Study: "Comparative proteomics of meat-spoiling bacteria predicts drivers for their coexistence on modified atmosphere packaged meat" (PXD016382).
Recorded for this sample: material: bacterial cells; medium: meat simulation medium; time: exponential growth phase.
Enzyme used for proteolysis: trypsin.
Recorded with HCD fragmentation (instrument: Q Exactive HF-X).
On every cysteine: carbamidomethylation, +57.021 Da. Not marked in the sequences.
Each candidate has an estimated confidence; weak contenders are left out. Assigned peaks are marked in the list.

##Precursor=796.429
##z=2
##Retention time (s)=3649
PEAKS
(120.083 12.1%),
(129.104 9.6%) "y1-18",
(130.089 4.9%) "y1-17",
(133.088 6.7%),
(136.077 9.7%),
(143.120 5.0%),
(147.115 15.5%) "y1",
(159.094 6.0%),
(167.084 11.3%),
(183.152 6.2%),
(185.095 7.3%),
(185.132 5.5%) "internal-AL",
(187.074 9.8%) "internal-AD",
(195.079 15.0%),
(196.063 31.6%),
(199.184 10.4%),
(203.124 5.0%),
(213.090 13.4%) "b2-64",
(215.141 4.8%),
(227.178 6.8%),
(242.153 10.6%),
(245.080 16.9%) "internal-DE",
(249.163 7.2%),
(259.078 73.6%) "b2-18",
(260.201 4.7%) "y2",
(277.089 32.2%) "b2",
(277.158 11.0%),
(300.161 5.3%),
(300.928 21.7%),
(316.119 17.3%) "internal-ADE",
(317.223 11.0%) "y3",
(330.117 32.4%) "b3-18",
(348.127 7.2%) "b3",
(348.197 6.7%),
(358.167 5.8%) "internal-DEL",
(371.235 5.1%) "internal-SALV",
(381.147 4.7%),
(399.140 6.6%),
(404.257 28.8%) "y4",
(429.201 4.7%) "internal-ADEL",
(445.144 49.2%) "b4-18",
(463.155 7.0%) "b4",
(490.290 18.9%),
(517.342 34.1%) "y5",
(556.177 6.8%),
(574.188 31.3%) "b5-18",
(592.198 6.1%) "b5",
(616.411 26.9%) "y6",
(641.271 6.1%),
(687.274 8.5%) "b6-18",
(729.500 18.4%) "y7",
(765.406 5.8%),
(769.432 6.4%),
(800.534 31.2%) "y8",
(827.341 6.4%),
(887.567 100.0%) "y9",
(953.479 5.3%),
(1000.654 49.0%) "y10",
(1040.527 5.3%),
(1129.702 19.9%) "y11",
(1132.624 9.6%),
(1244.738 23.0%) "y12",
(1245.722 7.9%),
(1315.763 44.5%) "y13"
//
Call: EM(ox)ADELSALVLSGLK
P(correct): 0.99
Calculated mass: 1590.8175 Da | Order not shown by the fragments: E1-M2